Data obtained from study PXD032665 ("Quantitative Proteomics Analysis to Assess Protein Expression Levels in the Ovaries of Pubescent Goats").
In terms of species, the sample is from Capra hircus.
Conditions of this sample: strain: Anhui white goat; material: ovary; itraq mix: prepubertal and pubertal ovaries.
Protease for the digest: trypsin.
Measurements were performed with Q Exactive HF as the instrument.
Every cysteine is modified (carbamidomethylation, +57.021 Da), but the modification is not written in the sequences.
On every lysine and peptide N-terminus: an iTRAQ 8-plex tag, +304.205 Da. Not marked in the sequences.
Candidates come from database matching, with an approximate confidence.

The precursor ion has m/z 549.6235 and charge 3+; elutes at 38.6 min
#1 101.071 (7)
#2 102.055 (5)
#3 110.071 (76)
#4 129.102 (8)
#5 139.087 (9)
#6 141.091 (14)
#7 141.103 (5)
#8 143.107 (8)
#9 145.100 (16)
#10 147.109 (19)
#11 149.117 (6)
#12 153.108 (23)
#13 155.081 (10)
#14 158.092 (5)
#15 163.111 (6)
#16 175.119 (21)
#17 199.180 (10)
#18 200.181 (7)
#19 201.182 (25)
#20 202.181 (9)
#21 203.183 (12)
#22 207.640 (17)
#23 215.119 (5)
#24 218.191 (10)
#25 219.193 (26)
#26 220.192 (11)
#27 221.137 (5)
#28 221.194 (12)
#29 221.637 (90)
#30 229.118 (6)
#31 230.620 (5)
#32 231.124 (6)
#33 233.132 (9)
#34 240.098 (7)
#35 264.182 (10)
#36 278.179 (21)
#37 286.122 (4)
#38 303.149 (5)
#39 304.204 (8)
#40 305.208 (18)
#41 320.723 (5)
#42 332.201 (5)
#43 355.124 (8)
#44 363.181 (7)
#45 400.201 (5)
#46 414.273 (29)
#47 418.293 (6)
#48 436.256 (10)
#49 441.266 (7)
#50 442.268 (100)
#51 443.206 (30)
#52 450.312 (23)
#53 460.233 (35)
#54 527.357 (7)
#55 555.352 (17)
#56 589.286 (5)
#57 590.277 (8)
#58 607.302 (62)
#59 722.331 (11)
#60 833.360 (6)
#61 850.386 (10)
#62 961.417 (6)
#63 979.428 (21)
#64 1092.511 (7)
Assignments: 175.12 = y1 +R, 363.18 = y3 +GM, 460.23 = y4 +P, 230.62 = y4²⁺, 607.30 = y5 +F, 722.33 = y6 +D, 850.39 = y7 +Q, 979.43 = y8 +E, 1092.51 = y9 +I, 442.27 = b1 +H, 221.64 = b1²⁺, 555.35 = b2 +L, 278.18 = b2²⁺, 158.09 = y1-NH3, 443.21 = y4-NH3, 590.28 = y5-NH3, 833.36 = y7-NH3, 961.42 = y8-H2O, 414.27 = a1, 527.36 = a2, 155.08 = int PG, 286.12 = int PGM, 101.07 = immonium Q, 102.06 = immonium E, 110.07 = immonium H
First choice: HLIEQDFPGMR
Confidence: 0.99
Modified residues: only the fixed ones
Molecular formula: C66[13C]7H115N20[15N]O20S
Mass error: -4.0 ppm
Matched intensity: 60%
Bonds covered: 9 of 10
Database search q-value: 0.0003
Stretches of unproven order: G9-M10